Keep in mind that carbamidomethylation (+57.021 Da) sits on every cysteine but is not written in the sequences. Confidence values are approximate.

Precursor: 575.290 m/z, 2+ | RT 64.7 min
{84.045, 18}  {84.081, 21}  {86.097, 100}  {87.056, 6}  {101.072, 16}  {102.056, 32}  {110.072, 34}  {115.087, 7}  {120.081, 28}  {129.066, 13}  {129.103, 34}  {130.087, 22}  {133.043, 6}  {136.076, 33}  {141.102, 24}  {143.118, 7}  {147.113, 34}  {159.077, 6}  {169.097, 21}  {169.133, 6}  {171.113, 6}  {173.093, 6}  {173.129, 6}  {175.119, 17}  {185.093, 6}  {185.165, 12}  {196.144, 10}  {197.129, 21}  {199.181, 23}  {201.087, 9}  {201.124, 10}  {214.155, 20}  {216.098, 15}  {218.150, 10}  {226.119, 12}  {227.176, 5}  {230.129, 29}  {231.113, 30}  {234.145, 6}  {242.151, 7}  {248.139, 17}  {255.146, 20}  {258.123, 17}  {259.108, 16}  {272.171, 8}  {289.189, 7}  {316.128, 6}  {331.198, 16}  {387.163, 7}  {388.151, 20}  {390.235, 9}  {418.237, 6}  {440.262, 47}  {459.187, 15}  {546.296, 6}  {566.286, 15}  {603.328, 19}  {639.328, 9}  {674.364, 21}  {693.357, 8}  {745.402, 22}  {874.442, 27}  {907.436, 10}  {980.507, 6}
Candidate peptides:
1. QFEAAYPAPR (prob. 0.99)
Theoretical neutral mass: 1148.5615 Da
Intensity explained: 38%
Backbone bonds with an ion: 7 of 9
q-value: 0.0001
Taxon: Caenorhabditis elegans
Peak annotations: 440.26 y4; 136.08 imm. Y; 102.06 imm. E; 120.08 imm. F; 874.44 y8; 745.40 y7; 674.36 y6; 255.15 y2-NH3; 388.15 b3-NH3; 603.33 y5; 84.05 imm. E-H2O; 175.12 y1; 248.14 a2; 258.12 b2-H2O; 259.11 b2-NH3; 101.07 a1; 459.19 b4-NH3; 566.29 prec-H2O++; 272.17 y2; 387.16 b3-H2O

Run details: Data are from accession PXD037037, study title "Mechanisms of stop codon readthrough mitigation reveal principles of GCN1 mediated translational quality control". The study covers Caenorhabditis elegans and Homo sapiens. Proteolytic enzyme: trypsin. Run on Q Exactive HF, fragmented with HCD.